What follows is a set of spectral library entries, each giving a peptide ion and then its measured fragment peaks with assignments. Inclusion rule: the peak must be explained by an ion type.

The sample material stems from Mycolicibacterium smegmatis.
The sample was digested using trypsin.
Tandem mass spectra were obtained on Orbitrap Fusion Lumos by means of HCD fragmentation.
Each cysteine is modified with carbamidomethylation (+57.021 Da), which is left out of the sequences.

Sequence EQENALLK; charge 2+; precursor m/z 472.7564
[129.1021,87%][y1-H2O] [130.0862,39%][y1-NH3] [147.1126,89%][y1]
[240.0976,100%][b2-H2O] [258.1083,23%][b2] [260.1965,83%][y2]
[315.1297,21%][int. ENA] [369.1381,9%][b3-H2O] [373.2806,34%][y3]
[399.2296,11%][y7-H2O++] [444.3172,29%][y4] [554.2202,51%][b5-H2O]
[558.3599,47%][y5] [669.3917,22%][y6-H2O] [687.4024,77%][y6]
[798.4276,6%][y7-NH3]
Est. probability: 99%

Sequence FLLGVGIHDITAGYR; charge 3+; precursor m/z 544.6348
[175.1183,8%][y1] [233.1636,95%][a2] [253.0918,6%][int. HD]
[261.1585,37%][b2] [327.2013,7%][int. LGVG] [466.2385,5%][y4]
[466.7308,44%][y8++] [551.7830,20%][y10++] [567.2860,10%][y5]
[629.8276,40%][y12++] [680.3693,15%][y6] [686.3696,100%][y13++]
[742.9100,10%][y14++] [795.3951,38%][y7] [932.4541,48%][y8]
[1102.5601,9%][y10]
Est. probability: 99%